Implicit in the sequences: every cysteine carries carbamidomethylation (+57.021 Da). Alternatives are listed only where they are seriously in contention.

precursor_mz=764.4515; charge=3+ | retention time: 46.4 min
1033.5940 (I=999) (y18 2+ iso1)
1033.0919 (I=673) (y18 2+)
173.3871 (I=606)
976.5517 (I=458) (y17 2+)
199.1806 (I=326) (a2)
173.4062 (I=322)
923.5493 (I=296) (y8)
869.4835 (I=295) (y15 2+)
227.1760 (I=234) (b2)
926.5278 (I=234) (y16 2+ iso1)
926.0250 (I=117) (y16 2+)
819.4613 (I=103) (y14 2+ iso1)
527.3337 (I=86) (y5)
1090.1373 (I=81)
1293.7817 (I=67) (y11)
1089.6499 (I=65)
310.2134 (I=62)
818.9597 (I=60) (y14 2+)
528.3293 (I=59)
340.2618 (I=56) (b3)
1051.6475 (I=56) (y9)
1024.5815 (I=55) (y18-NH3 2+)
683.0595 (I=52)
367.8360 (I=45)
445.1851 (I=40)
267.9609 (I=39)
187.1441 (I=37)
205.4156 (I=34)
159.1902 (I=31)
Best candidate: IILTLTDLDLEKPLWPALAR (99%)
Calculated mass: 2290.3301 Da
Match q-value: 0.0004
Residues whose order the peaks leave open: D7-D9, L10-E11, P13-W15, P16-R20

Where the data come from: The sample derives from Ferrimicrobium acidiphilum DSM 19497. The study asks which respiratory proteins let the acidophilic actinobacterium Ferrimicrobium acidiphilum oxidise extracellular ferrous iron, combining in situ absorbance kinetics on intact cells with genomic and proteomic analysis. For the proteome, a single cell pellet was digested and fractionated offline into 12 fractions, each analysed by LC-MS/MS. Sample conditions: run type: fraction series; strain: DSM 19497; material: cells; fraction: basic reverse phase fraction 07. Protease: trypsin. Peptides were fragmented with HCD and the spectra were recorded on Orbitrap Fusion.